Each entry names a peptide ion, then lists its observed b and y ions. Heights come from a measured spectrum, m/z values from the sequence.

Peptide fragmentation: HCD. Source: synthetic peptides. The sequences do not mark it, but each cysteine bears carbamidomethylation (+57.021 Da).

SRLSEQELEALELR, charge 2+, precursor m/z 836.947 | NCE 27
{175.119, 26} "y1"
{244.140, 7} "b2"
{288.203, 100} "y2"
{357.224, 3} "b3"
{417.246, 4} "y3"
{530.330, 6} "y4"
{536.767, 3} "b9++"
{572.286, 8} "b10++"
{573.299, 23} "b5"
{601.367, 33} "y5"
{693.349, 8} "b12++"
{701.358, 5} "b6"
{730.409, 10} "y6"
{793.431, 3} "y13++"
{830.400, 20} "b7"
{843.493, 20} "y7"
{943.484, 7} "b8"
{972.536, 8} "y8"
{1072.527, 35} "b9"
{1100.595, 21} "y9"
{1256.648, 9} "b11"
{1316.669, 9} "y11"
{1385.691, 58} "b12"
{1429.753, 14} "y12"
{1498.775, 13} "b13"

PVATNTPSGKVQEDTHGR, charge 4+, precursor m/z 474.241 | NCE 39
{175.119, 100} "y1"
{197.128, 48} "b2"
{232.140, 41} "y2"
{235.627, 26} "y4++"
{268.166, 51} "b3"
{369.199, 66} "y3"
{437.553, 22} "y12+++"
{470.247, 63} "y4"
{471.236, 26} "y13+++"
{483.256, 31} "b5"
{535.273, 23} "y9++"
{563.784, 41} "y10++"
{585.274, 34} "y5"
{607.300, 78} "y11++"
{655.826, 69} "y12++"
{714.317, 59} "y6"
{842.375, 87} "y7"
{941.444, 78} "y8"

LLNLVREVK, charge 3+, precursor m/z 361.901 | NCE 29
{147.113, 60} "y1"
{227.175, 15} "b2"
{246.181, 52} "y2"
{266.166, 2} "y4++"
{315.700, 5} "y5++"
{341.218, 10} "b3"
{372.242, 26} "y6++"
{375.224, 3} "y3"
{429.264, 85} "y7++"
{485.806, 64} "y8++"
{531.325, 29} "y4"
{630.393, 100} "y5"
{743.477, 64} "y6"
{857.520, 49} "y7"

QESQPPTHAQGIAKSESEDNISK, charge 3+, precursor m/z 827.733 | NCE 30
{147.113, 2} "y1"
{234.145, 16} "y2"
{258.108, 15} "b2"
{345.140, 12} "b3"
{461.272, 7} "y4"
{473.199, 2} "b4"
{568.775, 5} "y10++"
{576.299, 3} "y5"
{604.294, 3} "y11++"
{705.341, 2} "y6"
{788.894, 2} "y15++"
{792.373, 8} "y7"
{857.424, 6} "y16++"
{888.929, 6} "b17++"
{907.948, 2} "y17++"
{921.416, 5} "y8"
{956.474, 16} "y18++"
{1005.000, 100} "y19++"
{1008.448, 16} "y9"
{1112.546, 14} "y21++"
{1136.543, 4} "y10"
{1207.580, 6} "y11"

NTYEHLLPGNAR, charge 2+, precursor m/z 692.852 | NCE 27
{175.119, 31} "y1"
{216.098, 13} "b2"
{439.254, 22} "y8++"
{514.273, 100} "y5"
{585.307, 21} "y10++"
{627.357, 49} "y6"
{635.831, 14} "y11++"
{645.263, 26} "b5"
{740.441, 36} "y7"
{758.347, 40} "b6"
{871.431, 43} "b7"
{877.500, 45} "y8"
{1006.543, 19} "y9"

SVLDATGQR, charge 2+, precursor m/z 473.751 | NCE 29
{175.119, 4} "y1"
{187.108, 46} "b2"
{266.646, 1} "y5++"
{300.192, 4} "b3"
{303.178, 1} "y2"
{360.199, 11} "y3"
{380.701, 6} "y7++"
{415.219, 2} "b4"
{461.247, 17} "y4"
{486.256, 1} "b5"
{532.284, 42} "y5"
{647.311, 67} "y6"
{760.395, 100} "y7"
{859.463, 1} "y8"

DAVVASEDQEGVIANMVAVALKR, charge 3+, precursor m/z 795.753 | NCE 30
{175.119, 6} "y1"
{187.071, 41} "b2"
{286.140, 100} "b3"
{385.208, 25} "b4"
{416.298, 4} "y3"
{456.245, 13} "b5"
{487.335, 11} "y4"
{586.404, 6} "y5"
{657.441, 12} "y6"
{671.405, 6} "y13++"
{735.927, 3} "y14++"
{756.509, 9} "y7"
{799.956, 6} "y15++"
{857.469, 9} "y16++"
{887.549, 5} "y8"
{921.991, 6} "y17++"
{965.507, 23} "y18++"
{1001.025, 33} "y19++"
{1050.560, 15} "y20++"
{1072.630, 24} "y10"
{1185.714, 20} "y11"
{1341.803, 10} "y13"

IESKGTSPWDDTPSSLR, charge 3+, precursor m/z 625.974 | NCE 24
{175.119, 2} "y1"
{243.134, 28} "b2"
{280.164, 36} "y5++"
{288.203, 1} "y2"
{330.166, 2} "b3"
{330.687, 7} "y6++"
{352.185, 1} "b7++"
{375.235, 2} "y3"
{400.711, 11} "b8++"
{445.714, 1} "y8++"
{458.261, 1} "b4"
{462.267, 6} "y4"
{493.751, 10} "b9++"
{515.282, 1} "b5"
{538.754, 1} "y9++"
{551.264, 13} "b10++"
{559.320, 100} "y5"
{587.280, 18} "y10++"
{608.778, 15} "b11++"
{616.330, 6} "b6"
{630.796, 3} "y11++"
{659.302, 23} "b12++"
{660.367, 14} "y6"
{703.362, 16} "b7"
{707.828, 1} "b13++"
{773.878, 1} "y14++"
{775.394, 24} "y7"
{800.415, 4} "b8"
{817.394, 23} "y15++"
{881.916, 9} "y16++"
{890.421, 30} "y8"
{986.494, 4} "b9"
{1076.501, 5} "y9"
{1101.521, 3} "b10"
{1173.553, 1} "y10"
{1216.548, 2} "b11"
{1317.596, 4} "b12"

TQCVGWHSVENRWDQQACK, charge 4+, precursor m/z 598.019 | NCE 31
{147.113, 29} "y1"
{230.114, 63} "b2"
{307.143, 26} "y2"
{378.181, 9} "y3"
{390.144, 5} "b3"
{547.584, 5} "b13+++"
{553.255, 32} "y13+++"
{585.927, 8} "b14+++"
{603.278, 18} "y9++"
{615.281, 10} "y14+++"
{628.613, 7} "b15+++"
{634.288, 52} "y15+++"
{634.298, 52} "y5"
{667.311, 38} "y16+++"
{667.799, 12} "y10++"
{717.333, 22} "y11++"
{720.655, 100} "y17+++"
{748.322, 23} "b18+++"
{749.325, 11} "y6"
{760.849, 69} "y12++"
{763.341, 8} "y18+++"
{820.873, 8} "b13++"
{829.379, 52} "y13++"
{878.386, 5} "b14++"
{922.418, 9} "y14++"
{942.416, 9} "b15++"
{950.929, 44} "y15++"

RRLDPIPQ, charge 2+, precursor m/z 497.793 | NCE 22
{147.076, 14} "y1"
{244.129, 55} "y2"
{271.164, 11} "b4++"
{313.210, 3} "b2"
{376.232, 19} "b6++"
{424.759, 4} "b7++"
{454.266, 59} "y4"
{541.320, 100} "b4"
{751.457, 11} "b6"